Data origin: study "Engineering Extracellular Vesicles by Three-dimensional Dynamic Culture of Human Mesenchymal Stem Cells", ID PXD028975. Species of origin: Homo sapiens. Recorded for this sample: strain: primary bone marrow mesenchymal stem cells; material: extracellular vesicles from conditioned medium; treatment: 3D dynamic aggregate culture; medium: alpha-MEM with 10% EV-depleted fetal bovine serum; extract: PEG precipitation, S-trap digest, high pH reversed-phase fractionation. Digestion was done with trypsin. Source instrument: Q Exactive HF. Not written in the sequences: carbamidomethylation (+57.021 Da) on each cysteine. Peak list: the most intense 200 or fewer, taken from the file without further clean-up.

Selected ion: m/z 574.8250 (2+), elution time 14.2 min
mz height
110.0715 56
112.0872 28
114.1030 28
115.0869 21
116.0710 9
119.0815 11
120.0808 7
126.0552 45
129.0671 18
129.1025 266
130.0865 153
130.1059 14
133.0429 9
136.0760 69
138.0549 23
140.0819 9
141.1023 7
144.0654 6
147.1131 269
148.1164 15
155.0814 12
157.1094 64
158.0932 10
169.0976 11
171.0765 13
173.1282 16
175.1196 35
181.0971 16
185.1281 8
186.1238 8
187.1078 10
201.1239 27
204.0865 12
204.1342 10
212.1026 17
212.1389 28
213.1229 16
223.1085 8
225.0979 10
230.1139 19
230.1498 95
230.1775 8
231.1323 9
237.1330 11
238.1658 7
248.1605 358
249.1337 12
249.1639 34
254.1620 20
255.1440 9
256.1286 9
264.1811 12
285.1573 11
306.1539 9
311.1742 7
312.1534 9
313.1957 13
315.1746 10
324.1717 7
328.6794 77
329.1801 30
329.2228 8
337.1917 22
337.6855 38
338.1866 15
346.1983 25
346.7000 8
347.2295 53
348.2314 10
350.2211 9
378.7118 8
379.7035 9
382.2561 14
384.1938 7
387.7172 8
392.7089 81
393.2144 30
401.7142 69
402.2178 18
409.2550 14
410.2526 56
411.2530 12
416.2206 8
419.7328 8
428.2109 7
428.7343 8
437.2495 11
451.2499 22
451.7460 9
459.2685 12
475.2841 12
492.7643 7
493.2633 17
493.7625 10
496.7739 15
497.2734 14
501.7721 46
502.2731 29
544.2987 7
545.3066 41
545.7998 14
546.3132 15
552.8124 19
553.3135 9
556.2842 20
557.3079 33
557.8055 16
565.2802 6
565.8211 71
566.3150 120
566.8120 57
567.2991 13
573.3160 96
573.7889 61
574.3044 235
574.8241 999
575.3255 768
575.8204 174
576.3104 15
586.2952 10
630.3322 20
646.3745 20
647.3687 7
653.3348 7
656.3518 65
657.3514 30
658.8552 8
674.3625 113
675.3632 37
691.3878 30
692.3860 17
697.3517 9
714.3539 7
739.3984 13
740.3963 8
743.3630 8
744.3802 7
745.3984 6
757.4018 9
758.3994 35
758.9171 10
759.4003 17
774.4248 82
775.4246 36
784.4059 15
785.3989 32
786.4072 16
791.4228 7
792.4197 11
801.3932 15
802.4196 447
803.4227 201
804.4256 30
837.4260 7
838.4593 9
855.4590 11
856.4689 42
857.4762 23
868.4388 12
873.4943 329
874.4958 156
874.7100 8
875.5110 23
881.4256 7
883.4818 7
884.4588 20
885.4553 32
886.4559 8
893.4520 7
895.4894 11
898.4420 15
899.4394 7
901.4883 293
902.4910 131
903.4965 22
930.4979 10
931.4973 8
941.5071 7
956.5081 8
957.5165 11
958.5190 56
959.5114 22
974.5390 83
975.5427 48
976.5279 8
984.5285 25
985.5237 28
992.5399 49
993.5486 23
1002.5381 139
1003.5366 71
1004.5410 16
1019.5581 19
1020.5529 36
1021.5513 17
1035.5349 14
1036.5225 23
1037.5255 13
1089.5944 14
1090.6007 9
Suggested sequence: RPGVYTQVTK (firm)
PTMs: none | Chemical formula: C51H85N15O15 | Precursor mass error: +0.4 ppm | Matched intensity: 75% | Cleavages seen: 8 of 9 | Source protein: Factor VII-activating protease (HABP2, Q14520) | Residues: 536-545 | Organism: Homo sapiens | Measured neutral mass: 1147.635 Da
Peak assignments: 112.09: imm R-NH3, 129.10: y1-H2O, 130.09: y1-NH3, 130.11: y1-H2O M+1, 136.08: imm Y, 147.11: y1, 148.12: y1 M+1, 155.08: int. PG, 173.13: int. VT-CO, 201.12: int. VT, 212.10: int. TQ-H2O, 230.11: int. TQ, 230.15: y2-H2O, 231.13: y2-NH3, 237.13: b2-NH3, 248.16: y2, 249.16: y2 M+1, 254.16: b2, 311.17: int. TQV-H2O, 328.68: b6-H2O^2, 329.18: int. TQV, 337.69: b6^2, 338.19: b6^2 M+1, 347.23: y3, 348.23: y3 M+1, 382.26: a4, 392.71: b7-H2O^2, 393.21: b7-H2O^2 M+1, 401.71: b7^2, 402.22: b7^2 M+1, 410.25: b4, 411.25: b4 M+1, 419.73: y7^2, 451.25: b8^2, 475.28: y4, 492.76: b9-H2O^2, 493.26: b9-NH3^2, 493.76: b9-NH3^2 M+1, 496.77: y9^2, 497.27: y9^2 M+1, 501.77: b9^2, 502.27: b9^2 M+1, 556.28: b5-NH3, 565.82: parent-H2O^2, 566.32: parent-NH3^2, 566.81: parent-NH3^2 M+1, 574.82: parent^2, 575.33: parent^2 M+1, 656.35: b6-H2O, 657.35: b6-H2O M+1, 674.36: b6, 675.36: b6 M+1, 739.40: y6, 740.40: y6 M+1, 774.42: a7, 775.42: a7 M+1, 784.41: b7-H2O, 785.40: b7-NH3, 786.41: b7-NH3 M+1, 802.42: b7, 803.42: b7 M+1, 804.43: b7 M+2, 838.46: y7, 873.49: a8, 874.50: a8 M+1, 883.48: b8-H2O, 884.46: b8-NH3, 895.49: y8, 901.49: b8, 902.49: b8 M+1, 903.50: b8 M+2, 974.54: y9-H2O, 975.54: y9-H2O M+1, 984.53: b9-H2O, 985.52: b9-H2O M+1, 992.54: y9, 993.55: y9 M+1, 1002.54: b9, 1003.54: b9 M+1, 1004.54: b9 M+2